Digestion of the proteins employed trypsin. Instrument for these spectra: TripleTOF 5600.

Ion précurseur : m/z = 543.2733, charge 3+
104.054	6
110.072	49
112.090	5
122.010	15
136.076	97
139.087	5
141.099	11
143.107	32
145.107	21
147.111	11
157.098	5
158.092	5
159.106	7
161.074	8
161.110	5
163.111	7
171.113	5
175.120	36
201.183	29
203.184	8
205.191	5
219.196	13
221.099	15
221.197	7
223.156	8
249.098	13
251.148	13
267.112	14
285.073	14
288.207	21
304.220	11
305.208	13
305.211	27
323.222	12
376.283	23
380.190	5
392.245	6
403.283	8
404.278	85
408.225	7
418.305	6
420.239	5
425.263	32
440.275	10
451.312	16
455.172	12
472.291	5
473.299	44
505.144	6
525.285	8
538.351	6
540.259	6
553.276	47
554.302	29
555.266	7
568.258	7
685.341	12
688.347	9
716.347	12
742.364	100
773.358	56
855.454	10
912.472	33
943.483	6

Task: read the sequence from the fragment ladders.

Precursor record: m/z 543.2733 | charge 3+ | neutral mass 1626.798 Da.

y series read C-terminus first; origin at water plus a proton (19.018):
y1 175.120: +156.102 = R
y2 288.207: +113.087 = L/I
y3 425.263: +137.056 = H
y4 554.302: +129.039 = E
y5 685.341: +131.039 = M
y6 742.364: +57.023 = G
y7 855.454: +113.090 = L/I
y8 912.472: +57.018 = G
End of the y ladder to MH+: 715.33 = a gap (residues unknown)

b series (read from the N-terminus; start 1.007, a proton):
b1 404.278: +403.271 = V with the terminal +304.21
b2 553.276: +148.998 = C(+45.99)
b3 716.347: +163.071 = Y
b4 773.358: +57.011 = G
b6 943.483: +170.125 = a gap (could be A + V, or G + L/I, in either order)

It matches [iTRAQ8plex]-VC[Methylthio]YGLGMEHLR, which is 1626.799 Da by calculation. Note that the steps do not separate L from I.

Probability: 0.99
Peaks accounted for: {"175.12": "y1", "288.21": "y2", "425.26": "y3", "554.30": "y4", "685.34": "y5", "742.36": "y6", "855.45": "y7", "912.47": "y8", "404.28": "b1", "553.28": "b2", "716.35": "b3", "773.36": "b4", "943.48": "b6", "158.09": "y1-NH3", "376.28": "a1", "525.29": "a2", "688.35": "a3", "171.11": "int. GL", "223.16": "int. HL-CO", "251.15": "int. HL", "380.19": "int. EHL", "455.17": "int. GMEH", "104.05": "imm M", "110.07": "imm H", "136.08": "imm Y", "305.21": "cleaved tag"}